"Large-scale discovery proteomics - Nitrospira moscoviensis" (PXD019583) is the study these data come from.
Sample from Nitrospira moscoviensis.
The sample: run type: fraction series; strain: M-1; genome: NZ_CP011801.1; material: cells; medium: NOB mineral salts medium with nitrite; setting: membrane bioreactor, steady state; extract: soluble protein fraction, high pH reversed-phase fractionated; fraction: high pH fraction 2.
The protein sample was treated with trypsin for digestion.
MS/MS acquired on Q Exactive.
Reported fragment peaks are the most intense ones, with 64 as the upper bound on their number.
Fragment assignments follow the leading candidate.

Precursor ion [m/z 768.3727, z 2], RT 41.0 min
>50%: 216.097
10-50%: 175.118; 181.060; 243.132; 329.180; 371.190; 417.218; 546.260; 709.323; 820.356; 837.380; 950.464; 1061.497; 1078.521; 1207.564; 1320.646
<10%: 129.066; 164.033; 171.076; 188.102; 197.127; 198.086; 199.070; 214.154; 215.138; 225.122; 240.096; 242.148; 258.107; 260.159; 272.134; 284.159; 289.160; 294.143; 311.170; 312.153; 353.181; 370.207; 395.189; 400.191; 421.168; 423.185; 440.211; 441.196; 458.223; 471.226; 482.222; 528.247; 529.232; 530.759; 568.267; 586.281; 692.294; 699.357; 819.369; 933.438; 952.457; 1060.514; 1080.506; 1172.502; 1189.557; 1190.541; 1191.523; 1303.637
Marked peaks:
  175.118 y1 +R
  289.160 y2 +N
  417.218 y3 +Q
  546.260 y4 +E
  709.323 y5 +Y
  837.380 y6 +Q
  950.464 y7 +L
  1078.521 y8 +Q
  1207.564 y9 +E
  1320.646 y10 +L
  216.097 b2 +SQ
  329.180 b3 +L
  458.223 b4 +E
  586.281 b5 +Q
  699.357 b6 +L
  272.134 y2-NH3
  400.191 y3-NH3
  528.247 y4-H2O
  529.232 y4-NH3
  692.294 y5-NH3
  819.369 y6-H2O
  820.356 y6-NH3
  933.438 y7-NH3
  1060.514 y8-H2O
  1061.497 y8-NH3
  530.759 y8-H2O(2+)
  1189.557 y9-H2O
  1190.541 y9-NH3
  198.086 b2-H2O
  199.070 b2-NH3
  311.170 b3-H2O
  312.153 b3-NH3
  440.211 b4-H2O
  441.196 b4-NH3
  568.267 b5-H2O
  188.102 a2
  214.154 int(QL-CO)
  215.138 int(LE-CO)
  225.122 int(LE-H2O)
  240.096 int(EQ-H2O)
  242.148 int(QL)
  243.132 int(LE)
  258.107 int(EQ)
  353.181 int(QLE-H2O)
  370.207 int(QLQ)
  371.190 int(QLE)
  421.168 int(QYE)
Candidate: SQLEQLQYEQNR
Probability: 99%
Modified residues: none
Calculated mass: 1534.7376 Da
Precursor error: -4.4 ppm
Intensity explained: 90%
Bonds covered: 10 of 11
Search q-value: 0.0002
Source protein: Uncharacterized protein (NITMOv2_3166, A0A0K2GF28)
Organism: Nitrospira moscoviensis
Residues whose order the peaks leave open: S1-Q2